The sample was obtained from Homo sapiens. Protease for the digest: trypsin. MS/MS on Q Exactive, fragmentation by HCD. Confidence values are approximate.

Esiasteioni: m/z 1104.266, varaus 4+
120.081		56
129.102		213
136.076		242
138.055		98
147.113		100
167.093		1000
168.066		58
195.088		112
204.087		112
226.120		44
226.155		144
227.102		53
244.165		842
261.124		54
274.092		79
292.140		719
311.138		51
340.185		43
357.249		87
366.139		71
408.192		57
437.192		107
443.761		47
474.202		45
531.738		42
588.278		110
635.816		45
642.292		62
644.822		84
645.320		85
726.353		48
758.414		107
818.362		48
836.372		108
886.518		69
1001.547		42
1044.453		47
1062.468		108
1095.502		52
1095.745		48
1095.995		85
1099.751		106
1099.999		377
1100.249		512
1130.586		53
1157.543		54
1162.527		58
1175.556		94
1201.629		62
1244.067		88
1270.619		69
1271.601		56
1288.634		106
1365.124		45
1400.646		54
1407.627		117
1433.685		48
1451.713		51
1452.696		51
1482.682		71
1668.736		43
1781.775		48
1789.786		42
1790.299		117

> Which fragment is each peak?
147.11 = y1 +K, 244.17 = y2 +P, 357.25 = y3 +L, 886.52 = y8, 443.76 = y8++, 1001.55 = y9 +D, 1130.59 = y10 +E, 1201.63 = y11 +A, 1162.53 = y20++, 1244.07 = y21++ +Y, 1365.12 = y23++ +NK, 1400.65 = y24++ +A, 1271.60 = y32+++, 292.14 = b2 +H[Carbamidomethyl]P, 836.37 = b6, 1062.47 = b8 +PE, 531.74 = b8++, 1175.56 = b9 +L, 588.28 = b9++, 1288.63 = b10 +L, 644.82 = b10++, 726.35 = b11++ +Y, 129.10 = y1-H2O, 226.16 = y2-H2O, 437.19 = b3-H2O, 818.36 = b6-H2O, 1044.45 = b8-H2O, 1157.54 = b9-H2O, 1270.62 = b10-H2O, 635.82 = b10-H2O++, 1433.69 = b11-H2O, 167.09 = a1, 1100.00 = parent-NH3++++, 227.10 = internal-PE, 261.12 = internal-PY, 311.14 = internal-YF, 340.19 = internal-PEL, 408.19 = internal-PYF, 474.20 = internal-YFY, 642.29 = internal-PYFYA, 120.08 = immonium F, 136.08 = immonium Y, 645.32 = b10++ iso1, 1100.25 = parent-NH3++++ iso1

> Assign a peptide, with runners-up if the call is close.
#1 H[Carbamidomethyl]PYFYAPELLYYANKYNGVFQEC[Carbamidomethyl]C[Carbamidomethyl]QAEDKGAC[Carbamidomethyl]LLPK | 0.85
#2 other | 0.15